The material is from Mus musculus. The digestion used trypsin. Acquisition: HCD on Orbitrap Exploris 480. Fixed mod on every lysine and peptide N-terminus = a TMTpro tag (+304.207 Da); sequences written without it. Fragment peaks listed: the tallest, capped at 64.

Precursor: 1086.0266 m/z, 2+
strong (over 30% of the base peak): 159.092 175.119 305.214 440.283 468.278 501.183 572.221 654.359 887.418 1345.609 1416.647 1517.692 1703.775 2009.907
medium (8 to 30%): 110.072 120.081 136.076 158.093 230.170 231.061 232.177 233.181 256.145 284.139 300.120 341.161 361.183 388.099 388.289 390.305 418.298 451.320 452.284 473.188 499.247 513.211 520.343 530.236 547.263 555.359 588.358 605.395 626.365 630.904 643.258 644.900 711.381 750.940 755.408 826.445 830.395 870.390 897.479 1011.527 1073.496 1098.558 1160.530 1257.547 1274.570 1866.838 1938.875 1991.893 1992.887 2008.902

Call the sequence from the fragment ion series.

Precursor: m/z 1086.0266; charge: 2+; neutral mass: 2170.039 Da.

Start at 19.018 (water plus a proton) and follow the y series from the C-terminus:
y1 175.119: +156.101 = R
y(n) 361.183: +186.064 = maybe W, or A + D, or E + G; order not shown
y(n) 547.263: +186.080 = W
y(n) 830.395: +283.132 = maybe P + W; order not shown
y(n) 887.418: +57.023 = G
y(n) 1073.496: +186.078 = W
y(n) 1160.530: +87.034 = S
y(n) 1274.570: +114.040 = N
y(n) 1345.609: +71.039 = A
y(n) 1416.647: +71.038 = A
y(n) 1517.692: +101.045 = T
y(n) 1703.775: +186.083 = W
From the last y ion to the intact peptide (MH+): 467.27 = Y with the terminal +304.21

b ladder from the N-terminus, baseline proton = 1.007:
b1 468.278: +467.271 = Y with the terminal +304.21
b2 654.359: +186.081 = W
b3 755.408: +101.049 = T
b4 826.445: +71.037 = A
b5 897.479: +71.034 = A
b6 1011.527: +114.048 = N
b7 1098.558: +87.031 = S

Reading, N- to C-terminus: YWTAANSWG{283.132}W{186.064}R (unresolved stretches are given as masses).

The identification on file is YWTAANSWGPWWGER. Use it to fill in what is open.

283.132 Da is PW, whose residues add up to 283.132.
186.064 Da is GE, whose residues add up to 186.064.
The whole peptide comes to 2170.035 Da, against 2170.039 measured.

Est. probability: 99%
Matched peaks: {"y1": 175.119, "y3": 361.183, "y4": 547.263, "y6": 830.395, "y7": 887.418, "y8": 1073.496, "y9": 1160.530, "y10": 1274.570, "y11": 1345.609, "y12": 1416.647, "y13": 1517.692, "y14": 1703.775, "b1": 468.278, "b2": 654.359, "b3": 755.408, "b4": 826.445, "b5": 897.479, "b6": 1011.527, "b7": 1098.558, "y1-NH3": 158.093, "y4-NH3": 530.236, "y7-NH3": 870.390, "y10-NH3": 1257.547, "a1": 440.283, "a2": 626.365, "int PW-CO": 256.145, "int PW": 284.139, "int WGP": 341.161, "immonium Y": 136.076, "immonium W": 159.092, "intact tag": 305.214}